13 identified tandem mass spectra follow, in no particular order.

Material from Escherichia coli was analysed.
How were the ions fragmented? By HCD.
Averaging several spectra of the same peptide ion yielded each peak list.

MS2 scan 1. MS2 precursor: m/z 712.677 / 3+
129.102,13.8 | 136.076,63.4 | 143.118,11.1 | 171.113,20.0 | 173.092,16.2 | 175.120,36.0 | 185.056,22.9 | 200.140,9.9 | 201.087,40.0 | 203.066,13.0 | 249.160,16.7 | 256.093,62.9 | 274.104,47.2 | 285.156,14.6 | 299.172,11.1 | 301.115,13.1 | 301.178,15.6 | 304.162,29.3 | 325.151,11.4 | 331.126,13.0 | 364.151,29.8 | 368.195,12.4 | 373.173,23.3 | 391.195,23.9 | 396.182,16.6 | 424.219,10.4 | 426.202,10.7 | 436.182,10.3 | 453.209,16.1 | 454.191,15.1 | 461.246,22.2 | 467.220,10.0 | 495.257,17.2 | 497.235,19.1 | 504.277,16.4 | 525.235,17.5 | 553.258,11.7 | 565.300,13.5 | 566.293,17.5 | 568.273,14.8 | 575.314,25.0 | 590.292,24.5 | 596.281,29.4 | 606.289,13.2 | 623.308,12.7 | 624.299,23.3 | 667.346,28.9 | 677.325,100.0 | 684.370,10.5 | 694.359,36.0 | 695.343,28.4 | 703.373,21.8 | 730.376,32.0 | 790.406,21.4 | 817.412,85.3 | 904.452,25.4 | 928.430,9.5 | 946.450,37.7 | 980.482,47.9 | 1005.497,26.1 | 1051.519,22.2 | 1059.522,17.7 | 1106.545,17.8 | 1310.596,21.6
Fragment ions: 175.120 -> y1 | 185.056 -> b2-H2O | 203.066 -> b2 | 256.093 -> b3-H2O | 274.104 -> b3 | 373.173 -> b4 | 461.246 -> y4 | 590.292 -> y5 | 677.325 -> y6 | 790.406 -> y7 | 904.452 -> y8 | 1005.497 -> y9 | 1106.545 -> y10
Likeliest peptide: DSAVTNLNNTTTNLSEAQSR, 0.99
Theoretical neutral mass: 2135.0091 Da; Explained intensity: 29%; Bonds covered: 11 of 19

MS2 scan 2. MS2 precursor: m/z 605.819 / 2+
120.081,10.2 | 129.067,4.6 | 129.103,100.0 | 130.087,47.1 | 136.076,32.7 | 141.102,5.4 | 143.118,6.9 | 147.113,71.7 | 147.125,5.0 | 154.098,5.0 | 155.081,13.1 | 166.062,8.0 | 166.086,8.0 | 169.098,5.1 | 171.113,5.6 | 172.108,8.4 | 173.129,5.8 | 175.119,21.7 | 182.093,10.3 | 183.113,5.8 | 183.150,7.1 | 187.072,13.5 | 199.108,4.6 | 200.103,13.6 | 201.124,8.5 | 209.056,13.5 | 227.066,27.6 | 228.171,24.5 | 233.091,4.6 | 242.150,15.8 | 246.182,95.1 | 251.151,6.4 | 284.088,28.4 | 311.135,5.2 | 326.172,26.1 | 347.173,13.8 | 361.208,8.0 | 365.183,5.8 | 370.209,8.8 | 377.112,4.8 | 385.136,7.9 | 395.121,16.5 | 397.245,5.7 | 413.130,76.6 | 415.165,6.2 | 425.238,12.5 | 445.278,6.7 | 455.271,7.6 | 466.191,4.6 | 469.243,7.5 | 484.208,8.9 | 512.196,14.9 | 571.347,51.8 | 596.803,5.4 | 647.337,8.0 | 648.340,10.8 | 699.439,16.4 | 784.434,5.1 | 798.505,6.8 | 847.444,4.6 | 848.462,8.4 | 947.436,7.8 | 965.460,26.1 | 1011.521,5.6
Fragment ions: 129.103 -> y1-H2O | 130.087 -> y1-NH3 | 147.113 -> y1 | 187.072 -> int GE | 209.056 -> b2-H2O | 227.066 -> b2 | 228.171 -> y2-H2O | 246.182 -> y2 | 284.088 -> b3 | 326.172 -> int PLD | 361.208 -> y3 | 385.136 -> a4 | 395.121 -> b4-H2O | 413.130 -> b4 | 425.238 -> int PLDV | 455.271 -> y8-H2O++ | 484.208 -> a5 | 512.196 -> b5 | 571.347 -> y5 | 699.439 -> y6 | 798.505 -> y7 | 947.436 -> b9-H2O | 965.460 -> b9
Likeliest peptide: E(-18.01)N(+0.98)GEVKPLDVK, 0.99
Theoretical neutral mass: 1209.6241 Da; Explained intensity: 68%; Bonds covered: 8 of 10

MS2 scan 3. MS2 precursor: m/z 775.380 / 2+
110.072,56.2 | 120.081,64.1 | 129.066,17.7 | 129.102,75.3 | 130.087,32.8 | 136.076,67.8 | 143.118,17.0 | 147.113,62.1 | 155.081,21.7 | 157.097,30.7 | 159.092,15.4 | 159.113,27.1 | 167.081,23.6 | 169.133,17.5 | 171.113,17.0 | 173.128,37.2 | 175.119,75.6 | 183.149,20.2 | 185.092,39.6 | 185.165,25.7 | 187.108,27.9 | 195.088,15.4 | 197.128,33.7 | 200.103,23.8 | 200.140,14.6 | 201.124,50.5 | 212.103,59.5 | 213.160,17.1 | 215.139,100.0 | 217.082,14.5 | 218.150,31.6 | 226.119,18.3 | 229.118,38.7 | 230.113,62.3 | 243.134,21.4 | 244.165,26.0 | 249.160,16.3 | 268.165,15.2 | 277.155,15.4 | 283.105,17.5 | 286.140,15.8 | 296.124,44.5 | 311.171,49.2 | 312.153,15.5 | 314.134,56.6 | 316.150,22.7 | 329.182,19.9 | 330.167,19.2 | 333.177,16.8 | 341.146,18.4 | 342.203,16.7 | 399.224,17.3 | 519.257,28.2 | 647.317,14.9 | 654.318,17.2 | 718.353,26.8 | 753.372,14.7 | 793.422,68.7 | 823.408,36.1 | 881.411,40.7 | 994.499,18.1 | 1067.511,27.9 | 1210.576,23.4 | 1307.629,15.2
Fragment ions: 129.102 -> y1-H2O | 130.087 -> y1-NH3 | 136.076 -> imm. Y | 147.113 -> y1 | 159.092 -> imm. W | 200.140 -> y2-H2O | 201.124 -> y2-NH3 | 215.139 -> a2 | 218.150 -> y2 | 243.134 -> b2 | 296.124 -> int PSE-H2O | 312.153 -> int SEI-H2O | 314.134 -> int PSE | 316.150 -> y3-NH3 | 330.167 -> int SEI | 333.177 -> y3 | 519.257 -> y4 | 647.317 -> y5 | 654.318 -> y11++ | 718.353 -> y6 | 881.411 -> y7 | 994.499 -> y8 | 1210.576 -> y10 | 1307.629 -> y11
Likeliest peptide: EIPSEIYAQWDAK, 0.99
Theoretical neutral mass: 1548.7460 Da; Explained intensity: 41%; Bonds covered: 10 of 12

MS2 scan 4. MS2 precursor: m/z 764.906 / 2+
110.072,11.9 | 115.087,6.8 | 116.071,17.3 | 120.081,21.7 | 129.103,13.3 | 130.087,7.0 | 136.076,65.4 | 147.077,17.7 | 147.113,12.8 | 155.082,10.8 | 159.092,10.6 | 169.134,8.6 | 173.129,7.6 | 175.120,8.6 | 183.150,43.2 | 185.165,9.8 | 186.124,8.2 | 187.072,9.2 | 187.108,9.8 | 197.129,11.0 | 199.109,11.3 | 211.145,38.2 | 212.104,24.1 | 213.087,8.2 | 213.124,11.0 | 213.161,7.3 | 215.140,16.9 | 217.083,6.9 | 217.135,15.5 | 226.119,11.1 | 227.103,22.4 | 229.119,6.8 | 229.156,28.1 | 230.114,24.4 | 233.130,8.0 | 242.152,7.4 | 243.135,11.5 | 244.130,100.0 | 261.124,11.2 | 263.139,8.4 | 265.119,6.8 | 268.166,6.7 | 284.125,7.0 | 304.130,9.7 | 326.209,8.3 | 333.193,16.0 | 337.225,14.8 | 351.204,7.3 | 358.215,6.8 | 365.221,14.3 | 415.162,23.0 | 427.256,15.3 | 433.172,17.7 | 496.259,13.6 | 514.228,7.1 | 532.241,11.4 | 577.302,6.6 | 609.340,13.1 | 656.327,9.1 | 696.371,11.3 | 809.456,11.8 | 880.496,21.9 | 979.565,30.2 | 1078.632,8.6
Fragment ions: 129.103 -> y1-H2O | 130.087 -> y1-NH3 | 136.076 -> imm. Y | 147.113 -> y1 | 159.092 -> imm. W | 187.072 -> b2 | 333.193 -> y2 | 433.172 -> b4-H2O | 496.259 -> y3 | 532.241 -> b5-H2O | 609.340 -> y4 | 696.371 -> y5 | 809.456 -> y6 | 880.496 -> y7 | 979.565 -> y8 | 1078.632 -> y9
Likeliest peptide: EGYTVVALSLYWK, 0.99
Theoretical neutral mass: 1527.7973 Da; Explained intensity: 28%; Bonds covered: 10 of 12

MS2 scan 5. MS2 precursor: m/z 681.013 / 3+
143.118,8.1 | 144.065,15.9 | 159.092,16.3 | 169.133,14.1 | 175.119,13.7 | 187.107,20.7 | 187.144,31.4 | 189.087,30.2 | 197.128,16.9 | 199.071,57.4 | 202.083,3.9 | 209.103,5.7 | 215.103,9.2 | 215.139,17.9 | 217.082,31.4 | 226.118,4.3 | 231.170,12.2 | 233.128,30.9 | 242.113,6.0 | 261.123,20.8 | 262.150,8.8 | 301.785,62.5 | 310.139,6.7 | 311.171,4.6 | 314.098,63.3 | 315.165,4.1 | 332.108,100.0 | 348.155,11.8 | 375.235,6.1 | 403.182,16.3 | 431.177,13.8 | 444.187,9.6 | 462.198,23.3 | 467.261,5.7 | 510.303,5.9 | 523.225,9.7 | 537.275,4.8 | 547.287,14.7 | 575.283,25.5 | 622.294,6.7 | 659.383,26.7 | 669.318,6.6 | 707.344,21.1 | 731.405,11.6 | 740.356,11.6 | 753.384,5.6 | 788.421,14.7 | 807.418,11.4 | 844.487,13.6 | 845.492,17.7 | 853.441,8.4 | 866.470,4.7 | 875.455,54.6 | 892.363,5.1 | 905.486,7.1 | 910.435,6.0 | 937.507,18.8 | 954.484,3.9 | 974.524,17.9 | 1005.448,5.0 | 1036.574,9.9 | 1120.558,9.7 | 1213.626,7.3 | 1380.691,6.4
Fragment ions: 189.087 -> a2 | 199.071 -> b2-H2O | 217.082 -> b2 | 231.170 -> y2 | 311.171 -> y6-H2O++ | 314.098 -> b3-H2O | 315.165 -> int SNI | 332.108 -> b3 | 348.155 -> int PYS | 403.182 -> a4 | 431.177 -> b4 | 462.198 -> int PYSN | 510.303 -> y5 | 575.283 -> int PYSNI | 753.384 -> y7 | 866.470 -> y8 | 892.363 -> b8 | 937.507 -> y9 | 954.484 -> y18-H2O++ | 1005.448 -> b9 | 1036.574 -> y10
Likeliest peptide: DTDVPYSNIVALNEHAAVL, 0.99
Theoretical neutral mass: 2040.0164 Da; Explained intensity: 42%; Bonds covered: 10 of 18

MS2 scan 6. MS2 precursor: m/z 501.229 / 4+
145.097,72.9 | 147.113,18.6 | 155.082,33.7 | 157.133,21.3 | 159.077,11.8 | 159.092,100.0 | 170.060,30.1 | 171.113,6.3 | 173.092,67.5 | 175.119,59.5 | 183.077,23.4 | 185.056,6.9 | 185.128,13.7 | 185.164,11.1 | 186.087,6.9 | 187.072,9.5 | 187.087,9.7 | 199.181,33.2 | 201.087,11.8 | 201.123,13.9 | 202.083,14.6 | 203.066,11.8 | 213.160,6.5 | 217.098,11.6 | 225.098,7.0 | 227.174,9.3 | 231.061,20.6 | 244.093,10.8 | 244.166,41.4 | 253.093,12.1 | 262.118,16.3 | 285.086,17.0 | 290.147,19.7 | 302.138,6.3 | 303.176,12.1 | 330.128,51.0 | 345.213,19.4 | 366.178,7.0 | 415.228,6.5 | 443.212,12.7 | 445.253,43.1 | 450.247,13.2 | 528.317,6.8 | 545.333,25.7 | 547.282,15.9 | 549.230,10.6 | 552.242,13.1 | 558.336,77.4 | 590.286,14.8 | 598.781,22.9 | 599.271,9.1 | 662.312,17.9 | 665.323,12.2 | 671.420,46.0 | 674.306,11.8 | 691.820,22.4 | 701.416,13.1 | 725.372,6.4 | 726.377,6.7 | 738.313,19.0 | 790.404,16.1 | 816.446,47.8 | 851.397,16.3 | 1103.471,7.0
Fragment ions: 159.092 -> imm. W | 173.092 -> a2 | 175.119 -> y1 | 183.077 -> b2-H2O | 201.087 -> b2 | 290.147 -> y2 | 547.282 -> y4 | 549.230 -> b5 | 598.781 -> y9++ | 662.312 -> y5 | 691.820 -> y10++ | 790.404 -> y6
Likeliest peptide: EAFNSAWDQYKDKEDR, 0.99
Theoretical neutral mass: 2000.8864 Da; Explained intensity: 28%; Bonds covered: 9 of 15

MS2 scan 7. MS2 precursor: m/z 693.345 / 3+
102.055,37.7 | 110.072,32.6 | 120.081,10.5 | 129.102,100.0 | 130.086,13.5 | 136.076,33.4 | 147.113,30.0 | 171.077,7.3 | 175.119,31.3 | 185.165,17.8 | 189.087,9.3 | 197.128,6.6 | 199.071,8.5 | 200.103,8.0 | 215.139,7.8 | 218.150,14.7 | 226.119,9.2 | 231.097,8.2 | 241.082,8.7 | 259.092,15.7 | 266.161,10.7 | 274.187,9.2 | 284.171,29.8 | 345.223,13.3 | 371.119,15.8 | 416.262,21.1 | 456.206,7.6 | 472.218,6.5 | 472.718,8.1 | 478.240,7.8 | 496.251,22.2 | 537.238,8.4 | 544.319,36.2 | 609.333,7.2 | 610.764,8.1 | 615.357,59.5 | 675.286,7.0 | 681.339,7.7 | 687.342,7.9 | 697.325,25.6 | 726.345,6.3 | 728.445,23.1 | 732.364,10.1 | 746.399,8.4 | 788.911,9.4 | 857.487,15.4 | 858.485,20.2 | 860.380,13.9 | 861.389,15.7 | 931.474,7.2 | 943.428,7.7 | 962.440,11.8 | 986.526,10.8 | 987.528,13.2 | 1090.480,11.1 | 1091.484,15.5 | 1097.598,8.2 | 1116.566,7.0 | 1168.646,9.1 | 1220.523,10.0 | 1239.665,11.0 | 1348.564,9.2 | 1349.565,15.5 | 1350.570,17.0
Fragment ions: 102.055 -> a1 | 110.072 -> imm. H | 129.102 -> y1-H2O | 130.086 -> y1-NH3 | 147.113 -> y1 | 189.087 -> a2 | 199.071 -> b2-H2O | 200.103 -> y3++ | 266.161 -> y2-H2O | 284.171 -> y2 | 371.119 -> b4-H2O | 478.240 -> y4-H2O | 496.251 -> y4 | 609.333 -> y5 | 687.342 -> precursor-H2O+++ | 726.345 -> b13-H2O++ | 732.364 -> y12++ | 746.399 -> y6 | 788.911 -> y13++ | 931.474 -> y16++
Likeliest peptide: ESGDILSHHGWLHLPDHK, 0.99
Theoretical neutral mass: 2077.0130 Da; Explained intensity: 38%; Bonds covered: 9 of 17

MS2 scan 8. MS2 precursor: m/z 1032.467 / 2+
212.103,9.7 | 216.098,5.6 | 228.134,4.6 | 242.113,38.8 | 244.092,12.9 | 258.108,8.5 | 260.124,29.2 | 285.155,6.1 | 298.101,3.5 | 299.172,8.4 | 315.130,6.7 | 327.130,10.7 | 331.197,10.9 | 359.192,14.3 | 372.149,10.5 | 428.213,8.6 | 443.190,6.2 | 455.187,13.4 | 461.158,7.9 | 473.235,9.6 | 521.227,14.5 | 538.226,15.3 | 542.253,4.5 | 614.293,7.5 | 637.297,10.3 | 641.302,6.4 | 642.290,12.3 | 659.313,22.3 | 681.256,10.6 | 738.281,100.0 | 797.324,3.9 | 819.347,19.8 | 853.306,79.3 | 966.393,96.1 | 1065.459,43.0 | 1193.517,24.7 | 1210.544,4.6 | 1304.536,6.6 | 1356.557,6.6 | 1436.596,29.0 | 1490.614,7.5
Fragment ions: 216.098 -> a2 | 228.134 -> int QV | 244.092 -> b2 | 258.108 -> int EQ | 299.172 -> int LAN | 315.130 -> int ANE | 327.130 -> b3-H2O | 372.149 -> int NEQ | 428.213 -> int LANE | 443.190 -> int ANEQ | 521.227 -> y3 | 681.256 -> y4 | 738.281 -> y5 | 853.306 -> y6 | 966.393 -> y7 | 1065.459 -> y8 | 1193.517 -> y9 | 1436.596 -> y11 | 1490.614 -> y12-NH3
Likeliest peptide: DQTVLANEQVIDGC(+57.02)C(+57.02)WR, 0.99
Theoretical neutral mass: 2062.9201 Da; Explained intensity: 65%; Bonds covered: 9 of 16

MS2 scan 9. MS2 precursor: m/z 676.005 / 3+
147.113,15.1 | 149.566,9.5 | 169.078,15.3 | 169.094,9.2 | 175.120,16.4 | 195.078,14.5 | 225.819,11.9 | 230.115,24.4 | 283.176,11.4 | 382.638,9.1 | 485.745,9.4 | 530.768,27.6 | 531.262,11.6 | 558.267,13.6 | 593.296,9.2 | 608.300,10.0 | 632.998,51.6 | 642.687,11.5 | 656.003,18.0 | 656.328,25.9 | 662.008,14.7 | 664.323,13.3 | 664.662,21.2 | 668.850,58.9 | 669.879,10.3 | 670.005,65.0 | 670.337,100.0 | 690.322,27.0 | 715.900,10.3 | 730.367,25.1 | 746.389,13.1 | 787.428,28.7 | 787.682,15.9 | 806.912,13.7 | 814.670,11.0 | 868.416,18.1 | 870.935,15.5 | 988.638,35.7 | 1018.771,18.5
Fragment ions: 175.120 -> y1 | 530.768 -> b9++ | 531.262 -> b9++ isotope | 632.998 -> y16+++ | 668.850 -> y11++ | 670.005 -> precursor-H2O+++ | 670.337 -> precursor-NH3+++ | 690.322 -> b6 | 730.367 -> y6 | 806.912 -> y13++ | 870.935 -> y15++
Likeliest peptide: ERAGFEVRDVHPTHYGR, 0.90
Theoretical neutral mass: 2024.9929 Da; Explained intensity: 49%; Bonds covered: 7 of 16

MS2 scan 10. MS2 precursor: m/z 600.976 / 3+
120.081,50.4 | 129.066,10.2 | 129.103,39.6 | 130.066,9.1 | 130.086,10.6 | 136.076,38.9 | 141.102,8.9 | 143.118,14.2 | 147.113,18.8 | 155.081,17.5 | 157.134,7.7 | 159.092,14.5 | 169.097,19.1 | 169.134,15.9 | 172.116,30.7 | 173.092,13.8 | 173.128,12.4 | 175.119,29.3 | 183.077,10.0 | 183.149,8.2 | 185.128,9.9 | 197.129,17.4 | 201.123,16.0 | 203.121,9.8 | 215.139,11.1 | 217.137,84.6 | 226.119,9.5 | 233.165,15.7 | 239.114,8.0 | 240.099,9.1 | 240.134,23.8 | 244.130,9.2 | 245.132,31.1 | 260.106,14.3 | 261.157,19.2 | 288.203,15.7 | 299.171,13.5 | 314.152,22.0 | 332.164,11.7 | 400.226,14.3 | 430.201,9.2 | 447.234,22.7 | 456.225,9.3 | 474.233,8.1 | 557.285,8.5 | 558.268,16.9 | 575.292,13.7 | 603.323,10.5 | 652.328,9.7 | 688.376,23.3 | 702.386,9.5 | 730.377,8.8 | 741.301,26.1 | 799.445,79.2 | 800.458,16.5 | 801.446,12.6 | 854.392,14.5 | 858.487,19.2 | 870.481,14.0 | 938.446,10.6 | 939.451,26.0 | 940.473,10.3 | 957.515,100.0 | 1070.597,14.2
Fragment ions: 129.103 -> y1-H2O | 130.086 -> y1-NH3 | 147.113 -> y1 | 159.092 -> imm. W | 173.092 -> a2 | 183.077 -> b2-H2O | 244.130 -> y2-NH3 | 261.157 -> y2 | 430.201 -> y3-NH3 | 447.234 -> y3 | 557.285 -> b11++ | 558.268 -> y4-NH3 | 575.292 -> y4 | 688.376 -> y5 | 741.301 -> b7-H2O | 801.446 -> y6 | 854.392 -> b8-H2O | 858.487 -> y7
Likeliest peptide: EAEGEKDIAGLLQWNK, 0.90
Theoretical neutral mass: 1799.9054 Da; Explained intensity: 24%; Bonds covered: 7 of 15

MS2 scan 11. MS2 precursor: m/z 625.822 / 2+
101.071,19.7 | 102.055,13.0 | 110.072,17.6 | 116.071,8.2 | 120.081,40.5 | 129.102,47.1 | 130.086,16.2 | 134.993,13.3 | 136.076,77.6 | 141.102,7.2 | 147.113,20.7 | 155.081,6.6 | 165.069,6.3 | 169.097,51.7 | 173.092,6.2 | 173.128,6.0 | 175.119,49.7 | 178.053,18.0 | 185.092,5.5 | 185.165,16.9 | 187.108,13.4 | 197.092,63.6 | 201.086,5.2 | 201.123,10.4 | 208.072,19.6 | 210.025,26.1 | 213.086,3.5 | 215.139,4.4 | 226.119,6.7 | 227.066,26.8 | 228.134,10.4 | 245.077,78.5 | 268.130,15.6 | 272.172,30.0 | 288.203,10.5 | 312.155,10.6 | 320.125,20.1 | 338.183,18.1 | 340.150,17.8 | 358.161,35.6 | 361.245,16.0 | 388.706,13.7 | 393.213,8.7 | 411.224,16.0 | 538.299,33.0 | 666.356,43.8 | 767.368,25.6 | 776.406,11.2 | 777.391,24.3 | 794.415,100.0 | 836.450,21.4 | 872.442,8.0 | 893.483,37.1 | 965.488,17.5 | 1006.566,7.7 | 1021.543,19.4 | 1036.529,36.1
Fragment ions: 101.071 -> imm. Q | 102.055 -> a1 | 136.076 -> imm. Y | 173.128 -> int SL-CO | 175.119 -> y1 | 201.123 -> int SL | 227.066 -> b2-H2O | 228.134 -> int VQ | 245.077 -> b2 | 338.183 -> y2 | 340.150 -> b3-H2O | 358.161 -> b3 | 388.706 -> y6-H2O++ | 538.299 -> y4 | 666.356 -> y5 | 776.406 -> y6-H2O | 777.391 -> y6-NH3 | 794.415 -> y6 | 893.483 -> y7 | 1006.566 -> y8
Likeliest peptide: EDLVQQSLYR, 0.99
Theoretical neutral mass: 1249.6303 Da; Explained intensity: 48%; Bonds covered: 7 of 9

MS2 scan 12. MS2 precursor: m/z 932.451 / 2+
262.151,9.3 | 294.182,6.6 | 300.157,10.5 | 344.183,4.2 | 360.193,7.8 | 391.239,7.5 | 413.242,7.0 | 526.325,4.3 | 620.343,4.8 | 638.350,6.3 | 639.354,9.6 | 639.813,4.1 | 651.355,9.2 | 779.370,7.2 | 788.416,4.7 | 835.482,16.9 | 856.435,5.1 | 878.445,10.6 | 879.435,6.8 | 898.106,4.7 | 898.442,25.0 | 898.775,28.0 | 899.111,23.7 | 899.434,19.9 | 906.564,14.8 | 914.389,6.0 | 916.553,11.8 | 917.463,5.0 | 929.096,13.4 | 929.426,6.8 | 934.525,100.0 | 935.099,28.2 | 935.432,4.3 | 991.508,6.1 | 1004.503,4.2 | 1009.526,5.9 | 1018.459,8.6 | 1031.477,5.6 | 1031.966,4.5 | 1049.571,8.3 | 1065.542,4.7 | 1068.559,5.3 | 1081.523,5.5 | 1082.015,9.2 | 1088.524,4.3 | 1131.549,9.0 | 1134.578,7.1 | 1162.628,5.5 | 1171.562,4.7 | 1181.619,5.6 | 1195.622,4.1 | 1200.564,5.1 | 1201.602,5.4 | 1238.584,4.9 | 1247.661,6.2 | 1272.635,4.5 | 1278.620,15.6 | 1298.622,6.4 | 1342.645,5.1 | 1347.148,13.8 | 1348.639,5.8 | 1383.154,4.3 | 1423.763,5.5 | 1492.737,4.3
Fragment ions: 294.182 -> y2 | 391.239 -> y3 | 639.813 -> y10++ | 651.355 -> y5 | 788.416 -> y6 | 1018.459 -> y8 | 1131.549 -> y9 | 1278.620 -> y10 | 1492.737 -> y12
Likeliest peptide: E(-18.01)LFN(+0.98)VFLDDHPYPFK, 0.90
Theoretical neutral mass: 1862.8879 Da; Explained intensity: 11%; Bonds covered: 8 of 14

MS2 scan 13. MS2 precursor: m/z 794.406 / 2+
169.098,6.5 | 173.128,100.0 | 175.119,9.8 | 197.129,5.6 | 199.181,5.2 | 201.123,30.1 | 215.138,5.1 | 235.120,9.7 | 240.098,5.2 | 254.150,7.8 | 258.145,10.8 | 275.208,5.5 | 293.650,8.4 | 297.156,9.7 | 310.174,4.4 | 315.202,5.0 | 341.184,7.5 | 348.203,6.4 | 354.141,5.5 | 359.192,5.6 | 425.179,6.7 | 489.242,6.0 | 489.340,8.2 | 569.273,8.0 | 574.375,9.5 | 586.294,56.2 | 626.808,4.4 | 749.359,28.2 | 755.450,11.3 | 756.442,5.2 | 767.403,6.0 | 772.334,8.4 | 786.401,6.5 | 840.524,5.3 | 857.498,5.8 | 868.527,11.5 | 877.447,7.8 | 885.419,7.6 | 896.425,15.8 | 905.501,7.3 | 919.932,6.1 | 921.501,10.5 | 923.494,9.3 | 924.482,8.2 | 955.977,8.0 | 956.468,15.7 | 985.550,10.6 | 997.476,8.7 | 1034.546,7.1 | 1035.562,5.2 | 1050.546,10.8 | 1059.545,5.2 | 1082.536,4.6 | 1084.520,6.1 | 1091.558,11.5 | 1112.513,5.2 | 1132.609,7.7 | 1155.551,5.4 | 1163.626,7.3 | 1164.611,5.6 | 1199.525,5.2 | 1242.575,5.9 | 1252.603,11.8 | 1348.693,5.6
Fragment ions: 240.098 -> b2 | 275.208 -> y2 | 354.141 -> b3 | 425.179 -> b4 | 489.340 -> y4 | 857.498 -> y8-CH4SO | 921.501 -> y8 | 1050.546 -> y9 | 1163.626 -> y10 | 1164.611 -> y10 isotope | 1348.693 -> y12
Likeliest peptide: E(-18.01)QNALEGM(+15.99)LDTLKK, 0.90
Theoretical neutral mass: 1586.7974 Da; Explained intensity: 12%; Bonds covered: 7 of 13